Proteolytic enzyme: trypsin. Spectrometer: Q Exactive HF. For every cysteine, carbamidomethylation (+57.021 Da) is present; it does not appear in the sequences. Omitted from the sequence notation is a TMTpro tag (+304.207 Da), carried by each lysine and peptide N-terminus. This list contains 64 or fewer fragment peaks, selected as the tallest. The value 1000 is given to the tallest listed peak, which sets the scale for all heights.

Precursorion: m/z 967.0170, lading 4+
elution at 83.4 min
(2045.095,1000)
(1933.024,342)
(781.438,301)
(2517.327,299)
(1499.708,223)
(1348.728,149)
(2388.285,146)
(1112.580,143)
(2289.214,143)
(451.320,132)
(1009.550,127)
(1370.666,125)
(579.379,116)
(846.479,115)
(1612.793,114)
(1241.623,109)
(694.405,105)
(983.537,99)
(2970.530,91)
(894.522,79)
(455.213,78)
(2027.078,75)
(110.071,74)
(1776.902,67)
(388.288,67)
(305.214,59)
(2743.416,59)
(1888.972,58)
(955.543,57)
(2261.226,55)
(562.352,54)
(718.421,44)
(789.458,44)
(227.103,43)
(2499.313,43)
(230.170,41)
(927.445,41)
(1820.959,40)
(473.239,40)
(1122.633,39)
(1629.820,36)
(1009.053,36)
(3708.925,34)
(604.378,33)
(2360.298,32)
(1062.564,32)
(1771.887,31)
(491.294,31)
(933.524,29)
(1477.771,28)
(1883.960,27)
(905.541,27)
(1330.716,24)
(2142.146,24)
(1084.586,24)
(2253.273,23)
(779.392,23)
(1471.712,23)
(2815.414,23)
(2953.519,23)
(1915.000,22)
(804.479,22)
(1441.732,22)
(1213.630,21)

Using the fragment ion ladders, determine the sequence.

A precursor at m/z 967.0170 with charge 4+ means a neutral mass of 3864.039 Da.

The y ions, taken from the C-terminus, build up from water plus a proton (19.018):
y1 451.320: +432.302 = K(+304.21)
y2 579.379: +128.059 = Q
y3 694.405: +115.026 = D
y4 781.438: +87.033 = S
y5 894.522: +113.084 = L/I
y6 1009.550: +115.028 = D
y7 1122.633: +113.083 = L/I
y9 1348.728: +226.095 = possibly E + P (order not shown)
y10 1477.771: +129.043 = E
y(n) 1820.959: +343.188 = a gap, left open
y(n) 2253.273: +432.314 = K(+304.21)
The last y ion falls 1611.77 short of MH+, which corresponds to a gap, left open

b ions, from the N-terminus, starting at a proton (1.007):
b1 491.294: +490.287 = W with the terminal +304.21
b2 604.378: +113.084 = L/I
b3 718.421: +114.043 = N
b4 789.458: +71.037 = A
b5 846.479: +57.021 = G
b6 983.537: +137.058 = H
b7 1112.580: +129.043 = E
b8 1241.623: +129.043 = E
b9 1370.666: +129.043 = E
b10 1499.708: +129.042 = E
b11 1612.793: +113.085 = L/I
b12 2045.095: +432.302 = K(+304.21)
b13 2142.146: +97.051 = P
b14 2289.214: +147.068 = F
b15 2388.285: +99.071 = V
b16 2517.327: +129.042 = E
b18 2743.416: +226.089 = possibly E + P (order not shown)

From these steps alone: WLNAGHEEEELKPFVE(226.089 Da)LDLSDQK. I and L are not distinguished.

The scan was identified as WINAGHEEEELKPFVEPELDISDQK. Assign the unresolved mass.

PE accounts for the 226.089 gap (calc. 226.095).
Calculated mass 3864.040 Da; observed 3864.039 Da.

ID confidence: very strong
Assignments: [(451.320, "y1"), (579.379, "y2"), (694.405, "y3"), (781.438, "y4"), (894.522, "y5"), (1009.550, "y6"), (1122.633, "y7"), (1348.728, "y9"), (1477.771, "y10"), (1820.959, "y13"), (2253.273, "y14"), (491.294, "b1"), (604.378, "b2"), (718.421, "b3"), (789.458, "b4"), (846.479, "b5"), (983.537, "b6"), (1112.580, "b7"), (1241.623, "b8"), (1370.666, "b9"), (1499.708, "b10"), (1612.793, "b11"), (2045.095, "b12"), (2142.146, "b13"), (2289.214, "b14"), (2388.285, "b15"), (2517.327, "b16"), (2743.416, "b18"), (562.352, "y2-NH3"), (1330.716, "y9-H2O"), (2027.078, "b12-H2O"), (1062.564, "b13-H2O²⁺"), (2499.313, "b16-H2O"), (2953.519, "b20-H2O"), (955.543, "a6"), (1084.586, "a7"), (1213.630, "a8"), (1471.712, "a10"), (2261.226, "a14"), (2360.298, "a15"), (1933.024, "parent²⁺"), (227.103, "int(EP)"), (455.213, "int(VEPE)"), (473.239, "int(PFVE)"), (804.479, "int(EELK)"), (110.071, "imm(H)"), (305.214, "tag ion")]